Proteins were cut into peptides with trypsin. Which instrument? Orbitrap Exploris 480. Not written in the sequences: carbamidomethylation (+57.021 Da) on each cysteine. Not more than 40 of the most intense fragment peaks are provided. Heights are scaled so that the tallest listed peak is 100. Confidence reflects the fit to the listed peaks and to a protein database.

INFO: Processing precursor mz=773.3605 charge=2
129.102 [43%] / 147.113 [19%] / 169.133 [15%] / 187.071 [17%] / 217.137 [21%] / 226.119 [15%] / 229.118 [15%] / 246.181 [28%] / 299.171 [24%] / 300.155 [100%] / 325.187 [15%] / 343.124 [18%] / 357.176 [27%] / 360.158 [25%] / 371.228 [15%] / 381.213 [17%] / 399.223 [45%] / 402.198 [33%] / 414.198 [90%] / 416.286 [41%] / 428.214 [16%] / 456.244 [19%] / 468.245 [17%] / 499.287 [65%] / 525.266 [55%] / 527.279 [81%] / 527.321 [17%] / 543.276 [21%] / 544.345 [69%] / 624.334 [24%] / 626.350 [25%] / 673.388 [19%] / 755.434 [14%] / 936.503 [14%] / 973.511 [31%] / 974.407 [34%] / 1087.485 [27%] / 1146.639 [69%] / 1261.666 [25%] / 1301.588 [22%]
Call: IMDVLYEEFGDSK (confidence 80%)
Assignments:
129.102: y1-H2O+
147.113: y1+
217.137: a2+
360.158: b3+
974.407: y8+
1087.485: y9+
1301.588: y11+